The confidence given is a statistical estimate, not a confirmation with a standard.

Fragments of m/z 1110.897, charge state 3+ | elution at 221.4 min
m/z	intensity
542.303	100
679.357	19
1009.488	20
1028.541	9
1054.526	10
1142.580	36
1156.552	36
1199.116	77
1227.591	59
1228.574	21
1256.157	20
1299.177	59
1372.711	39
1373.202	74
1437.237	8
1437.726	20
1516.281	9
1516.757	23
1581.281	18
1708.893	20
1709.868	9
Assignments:
  542.30 y6
  679.36 y7
  1009.49 y10
  1156.55 y11
  1227.59 y12
  1708.89 y17
  1142.58 y22++
  1199.12 y23++
  1299.18 y25++
  1372.71 y26++
  1437.24 y27++
  1516.28 y29++
  1373.20 y26++ isotope
  1437.73 y27++ isotope
Peptide: AVEGTEFSILNDAFKGPTLIAFSNEHPGAAAR (prob. 0.90)
Mods: none; Molecular formula: C149H228N40O47; Bond coverage: 12 of 31; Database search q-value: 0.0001; Protein match: Large ribosomal subunit protein uL10 (rplJ, Q88QP3)

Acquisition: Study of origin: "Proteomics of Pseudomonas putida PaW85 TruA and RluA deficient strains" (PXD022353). Biological source: Pseudomonas putida KT2440. Sample details: strain: PaW85 (KT2440 isogenic); material: whole cells; genotype: wild type; medium: M9 glucose + casamino acids; time: mid-log phase. Proteolysis was carried out with trypsin. Acquisition was done on LTQ Orbitrap XL.